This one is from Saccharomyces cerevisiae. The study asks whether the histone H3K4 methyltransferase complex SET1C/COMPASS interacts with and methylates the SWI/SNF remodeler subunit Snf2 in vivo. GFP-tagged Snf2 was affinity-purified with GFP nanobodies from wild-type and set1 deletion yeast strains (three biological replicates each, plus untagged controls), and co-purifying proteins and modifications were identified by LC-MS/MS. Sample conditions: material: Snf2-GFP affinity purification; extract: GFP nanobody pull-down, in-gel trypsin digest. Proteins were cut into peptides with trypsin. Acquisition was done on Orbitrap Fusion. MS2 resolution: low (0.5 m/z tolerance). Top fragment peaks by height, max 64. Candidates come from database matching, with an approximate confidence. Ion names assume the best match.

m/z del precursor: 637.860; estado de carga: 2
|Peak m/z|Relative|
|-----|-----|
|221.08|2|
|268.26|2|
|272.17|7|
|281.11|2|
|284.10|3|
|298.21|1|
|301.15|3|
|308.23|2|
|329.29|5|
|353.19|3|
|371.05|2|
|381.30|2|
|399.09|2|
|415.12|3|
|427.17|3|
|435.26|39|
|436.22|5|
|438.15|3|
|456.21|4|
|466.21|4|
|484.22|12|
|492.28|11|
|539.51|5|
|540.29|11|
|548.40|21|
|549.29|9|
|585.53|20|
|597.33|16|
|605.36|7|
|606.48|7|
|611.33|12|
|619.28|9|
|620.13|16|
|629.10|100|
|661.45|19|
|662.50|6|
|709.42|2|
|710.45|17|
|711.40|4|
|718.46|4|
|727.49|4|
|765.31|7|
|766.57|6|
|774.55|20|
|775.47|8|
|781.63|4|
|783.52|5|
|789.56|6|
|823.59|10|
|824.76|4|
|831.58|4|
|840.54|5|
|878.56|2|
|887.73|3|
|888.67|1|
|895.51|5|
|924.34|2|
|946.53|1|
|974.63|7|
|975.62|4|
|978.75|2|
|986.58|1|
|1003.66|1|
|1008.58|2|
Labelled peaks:
272.17 → y(2) +PR
435.26 → y(3) +Y
548.40 → y(4) +I
661.45 → y(5) +I
774.55 → y(6) +L
887.73 → y(7) +I
974.63 → y(8) +S
301.15 → b(2) +QD[+57.0215]
727.49 → b(6)
840.54 → b(7) +I
1003.66 → b(8) +Y
284.10 → b(2)-NH3
484.22 → b(4)-NH3
597.33 → b(5)-NH3
709.42 → b(6)-H2O
710.45 → b(6)-NH3
823.59 → b(7)-NH3
986.58 → b(8)-NH3
629.10 → prec-H2O++
436.22 → y(3) iso1
549.29 → y(4) iso1
662.50 → y(5) iso1
711.40 → b(6)-NH3 iso1
775.47 → y(6) iso1
824.76 → b(7)-NH3 iso1
888.67 → y(7) iso1
Matches:
* QD[+57.0215]SILIIYPR | medium, 65%
* [+57.0215]-QDSILIIYPR | very low, 10%
Measured neutral mass: 1273.705 Da